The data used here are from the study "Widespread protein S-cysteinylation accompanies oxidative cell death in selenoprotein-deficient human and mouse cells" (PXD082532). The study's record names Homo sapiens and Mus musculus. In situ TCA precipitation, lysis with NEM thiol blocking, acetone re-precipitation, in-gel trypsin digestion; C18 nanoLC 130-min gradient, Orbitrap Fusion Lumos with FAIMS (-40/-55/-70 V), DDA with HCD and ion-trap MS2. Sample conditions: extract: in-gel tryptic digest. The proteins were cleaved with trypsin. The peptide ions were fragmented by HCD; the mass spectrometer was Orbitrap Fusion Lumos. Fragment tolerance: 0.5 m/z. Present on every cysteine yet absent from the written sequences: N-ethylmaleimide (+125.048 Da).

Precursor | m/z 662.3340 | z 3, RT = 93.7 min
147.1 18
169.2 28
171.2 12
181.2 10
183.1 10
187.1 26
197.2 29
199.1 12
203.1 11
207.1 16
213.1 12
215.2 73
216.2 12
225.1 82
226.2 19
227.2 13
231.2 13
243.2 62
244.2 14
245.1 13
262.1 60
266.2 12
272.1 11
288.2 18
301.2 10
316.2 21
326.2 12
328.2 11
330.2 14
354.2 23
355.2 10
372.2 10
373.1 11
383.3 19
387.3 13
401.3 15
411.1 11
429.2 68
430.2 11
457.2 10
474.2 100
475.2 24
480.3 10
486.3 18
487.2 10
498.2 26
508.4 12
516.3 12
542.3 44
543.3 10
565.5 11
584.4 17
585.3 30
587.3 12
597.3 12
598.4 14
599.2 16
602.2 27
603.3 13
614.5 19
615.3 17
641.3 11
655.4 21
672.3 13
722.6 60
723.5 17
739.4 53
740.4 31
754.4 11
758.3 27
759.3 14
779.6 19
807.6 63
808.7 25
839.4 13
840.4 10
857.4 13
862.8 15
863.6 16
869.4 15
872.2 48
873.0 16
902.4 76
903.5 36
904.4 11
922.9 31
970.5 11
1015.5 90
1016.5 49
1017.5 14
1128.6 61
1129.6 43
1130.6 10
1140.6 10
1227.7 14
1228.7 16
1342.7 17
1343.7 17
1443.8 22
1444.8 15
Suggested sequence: [Acetyl]-VTEGLTDVILYHQPDDK (likely)
Precursor neutral mass: 1983.980 Da
Peak assignments: 147.1: y1, 262.1: y2, 474.2: y4, 602.2: y5, 739.4: y6, 902.4: y7, 1015.5: y8, 508.4: y8^2, 1128.6: y9, 1227.7: y10, 614.5: y10^2, 1342.7: y11, 1443.8: y12, 722.6: y12^2, 807.6: y14^2, 872.2: y15^2, 922.9: y16^2, 243.2: b2, 372.2: b3, 758.3: b7, 857.4: b8, 970.5: b9, 457.2: y4-NH3, 585.3: y5-NH3, 225.1: b2-H2O, 354.2: b3-H2O, 1228.7: b11-H2O, 215.2: a2, 429.2: b4 or b8^2, 542.3: b5 or b10^2, 475.2: y4 iso1, 603.3: y5 iso1, 740.4: y6 iso1, 759.3: b7 iso1, 903.5: y7 iso1, 1016.5: y8 iso1, 1129.6: y9 iso1, 1343.7: y11 iso1, 1444.8: y12 iso1